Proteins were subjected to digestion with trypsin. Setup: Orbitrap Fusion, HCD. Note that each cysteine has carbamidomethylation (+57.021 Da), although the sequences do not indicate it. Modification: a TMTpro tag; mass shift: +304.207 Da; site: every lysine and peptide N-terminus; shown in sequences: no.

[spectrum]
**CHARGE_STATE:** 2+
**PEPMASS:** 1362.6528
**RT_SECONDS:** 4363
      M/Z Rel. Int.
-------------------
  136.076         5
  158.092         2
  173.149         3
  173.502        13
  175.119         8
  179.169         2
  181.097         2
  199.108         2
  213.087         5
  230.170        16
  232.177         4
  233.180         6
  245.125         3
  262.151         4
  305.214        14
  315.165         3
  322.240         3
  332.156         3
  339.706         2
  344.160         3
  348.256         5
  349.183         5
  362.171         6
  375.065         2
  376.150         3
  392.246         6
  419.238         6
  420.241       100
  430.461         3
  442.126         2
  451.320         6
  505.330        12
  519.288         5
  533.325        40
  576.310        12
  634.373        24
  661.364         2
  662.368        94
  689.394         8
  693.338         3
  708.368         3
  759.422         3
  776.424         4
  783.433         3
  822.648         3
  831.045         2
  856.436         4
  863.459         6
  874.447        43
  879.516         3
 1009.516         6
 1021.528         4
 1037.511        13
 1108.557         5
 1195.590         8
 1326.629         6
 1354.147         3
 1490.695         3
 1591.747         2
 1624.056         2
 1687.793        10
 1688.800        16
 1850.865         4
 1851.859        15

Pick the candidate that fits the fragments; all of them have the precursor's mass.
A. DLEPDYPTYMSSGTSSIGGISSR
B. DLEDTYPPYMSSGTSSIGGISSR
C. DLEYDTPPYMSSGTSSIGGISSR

A, which is DLEPDYPTYMSSGTSSIGGISSR.

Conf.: high, 99%
Peak annotations: 420.241 [b_1], 662.368 [b_3], 874.447 [b_5], 533.325 [b_2], 634.373 [a_3], 1688.800 [y_17 M+1], 305.214 [cleaved tag], 1037.511 [b_6], 576.310 [y_6], 505.330 [a_2], 1687.793 [y_17], 689.394 [y_7], 1195.590 [y_13], 175.119 [y_1], 1009.516 [a_6], 863.459 [y_9], 1326.629 [y_14], 392.246 [a_1], 362.171 [internal-YPT], 349.183 [y_3], 213.087 [internal-PD], 1108.557 [y_12], 136.076 [immonium Y], 519.288 [y_5], 262.151 [y_2], 776.424 [y_8], 1021.528 [y_11], 1850.865 [y_18], 856.436 [b_5-H2O], 1354.147 [precursor-NH3²⁺], 759.422 [b_4], 245.125 [y_2-NH3], 376.150 [internal-PDY], 332.156 [y_3-NH3], 315.165 [internal-SIGG], 344.160 [internal-YPT-H2O], 199.108 [internal-PT], 181.097 [internal-PT-H2O], 158.092 [y_1-NH3]